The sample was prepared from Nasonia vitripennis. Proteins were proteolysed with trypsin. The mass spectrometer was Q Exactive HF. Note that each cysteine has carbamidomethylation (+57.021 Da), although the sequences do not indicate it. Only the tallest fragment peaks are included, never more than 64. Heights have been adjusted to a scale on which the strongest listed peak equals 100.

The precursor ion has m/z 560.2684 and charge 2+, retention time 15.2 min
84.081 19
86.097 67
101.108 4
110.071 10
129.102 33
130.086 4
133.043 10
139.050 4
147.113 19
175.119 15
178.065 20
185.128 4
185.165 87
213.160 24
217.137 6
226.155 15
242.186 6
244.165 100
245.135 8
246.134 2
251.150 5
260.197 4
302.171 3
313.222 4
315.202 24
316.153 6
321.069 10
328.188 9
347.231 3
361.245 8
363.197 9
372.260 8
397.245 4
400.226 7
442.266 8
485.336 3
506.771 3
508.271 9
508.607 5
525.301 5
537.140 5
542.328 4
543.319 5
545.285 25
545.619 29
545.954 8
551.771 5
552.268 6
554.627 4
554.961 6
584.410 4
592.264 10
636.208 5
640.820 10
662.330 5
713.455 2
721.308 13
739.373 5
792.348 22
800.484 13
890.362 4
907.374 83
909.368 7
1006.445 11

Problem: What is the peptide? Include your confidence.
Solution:
  IVDAENDSTR - 99%

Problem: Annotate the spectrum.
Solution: 86.097: imm(L/I), 175.119: y1, 185.165: a2, 213.160: b2, 328.188: b3, 363.197: y3, 592.264: y5, 721.308: y6, 792.348: y7, 907.374: y8, 1006.445: y9
Probable second peptide in the scan: CCSEVLKPK, 2+, precursor 560.78. Ions: 147.113: y1, 244.165: y2, 321.069: b2, 372.260: y3, 537.140: b4, 584.410: y5, 636.208: b5, 713.455: y6, 800.484: y7